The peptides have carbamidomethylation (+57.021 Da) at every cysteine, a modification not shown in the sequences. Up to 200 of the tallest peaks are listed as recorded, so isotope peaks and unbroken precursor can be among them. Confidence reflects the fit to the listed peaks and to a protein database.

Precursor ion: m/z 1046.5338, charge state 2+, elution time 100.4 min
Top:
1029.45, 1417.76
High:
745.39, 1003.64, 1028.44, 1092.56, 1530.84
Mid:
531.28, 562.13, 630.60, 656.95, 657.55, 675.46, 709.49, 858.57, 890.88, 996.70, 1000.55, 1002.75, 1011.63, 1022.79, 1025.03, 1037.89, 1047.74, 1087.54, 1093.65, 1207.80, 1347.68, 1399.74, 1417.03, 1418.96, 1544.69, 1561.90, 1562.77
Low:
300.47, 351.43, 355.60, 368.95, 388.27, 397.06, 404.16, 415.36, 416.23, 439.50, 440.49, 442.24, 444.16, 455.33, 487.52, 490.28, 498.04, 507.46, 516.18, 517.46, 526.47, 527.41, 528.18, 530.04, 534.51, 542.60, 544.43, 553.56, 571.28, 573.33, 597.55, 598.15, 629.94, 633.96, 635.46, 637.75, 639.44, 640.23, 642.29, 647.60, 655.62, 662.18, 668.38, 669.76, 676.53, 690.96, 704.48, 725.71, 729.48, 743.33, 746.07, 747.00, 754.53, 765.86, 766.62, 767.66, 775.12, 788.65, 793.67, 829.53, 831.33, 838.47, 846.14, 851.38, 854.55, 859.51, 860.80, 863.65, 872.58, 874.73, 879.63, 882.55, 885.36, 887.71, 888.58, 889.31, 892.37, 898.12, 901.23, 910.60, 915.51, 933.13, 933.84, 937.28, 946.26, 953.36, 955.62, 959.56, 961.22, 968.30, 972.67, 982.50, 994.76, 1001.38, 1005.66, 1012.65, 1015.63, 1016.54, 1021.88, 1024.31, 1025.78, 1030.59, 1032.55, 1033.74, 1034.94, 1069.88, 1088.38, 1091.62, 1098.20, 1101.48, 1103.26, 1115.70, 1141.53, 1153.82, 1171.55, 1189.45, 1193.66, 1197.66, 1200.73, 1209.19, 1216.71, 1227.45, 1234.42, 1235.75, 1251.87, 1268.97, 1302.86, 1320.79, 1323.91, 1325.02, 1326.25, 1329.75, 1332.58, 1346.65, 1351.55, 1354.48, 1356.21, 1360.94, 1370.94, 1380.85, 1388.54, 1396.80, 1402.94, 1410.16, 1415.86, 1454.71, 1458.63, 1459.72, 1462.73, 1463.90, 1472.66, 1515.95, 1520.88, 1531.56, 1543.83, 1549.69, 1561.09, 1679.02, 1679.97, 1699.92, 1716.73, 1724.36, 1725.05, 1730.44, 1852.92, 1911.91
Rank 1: FLDGELPLDSFIDVYQSK[Label:13C(6)], very strong
Modified residues: a heavy SILAC label on K18
Molecular formula: C91[13C]6H144N20O31
Mass error: +1.1 ppm
Intensity explained: 34%
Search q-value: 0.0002
Protein: Vacuolar protein sorting-associated protein 37B (Vps37b, Q8R0J7)
Residues: 128-145
Taxon: Mus musculus
Order not fixed by the main ion series: F1-E5, L8-D9, Y15-K18
Matched peaks:
415.36,b4-H2O
531.28,y4
675.46,b6
676.53,b6 isotope
709.49,y12 2+
745.39,y6
754.53,b7-H2O
858.57,y7
859.51,y7 isotope
1000.55,b9
1001.38,b9 isotope
1005.66,y8
1037.89,precursor-H2O 2+
1087.54,b10
1088.38,b10 isotope
1092.56,y9
1093.65,y9 isotope
1320.79,y11
1347.68,b12
1399.74,y12-H2O
1417.76,y12
1462.73,b13
1463.90,b13 isotope
1530.84,y13
1543.83,b14-H2O
1561.90,b14
1562.77,b14 isotope

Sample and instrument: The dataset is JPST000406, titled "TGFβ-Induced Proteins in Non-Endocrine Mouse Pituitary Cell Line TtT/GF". The sample under study is from Mus musculus. Sample conditions: strain: TtT/GF; material: cultured cells; silac mix: vehicle (light) and TGFβ (heavy); fraction: fraction 1. The protease here was trypsin. Acquisition was done on LTQ Orbitrap. MS2 resolution: low (0.5 m/z tolerance).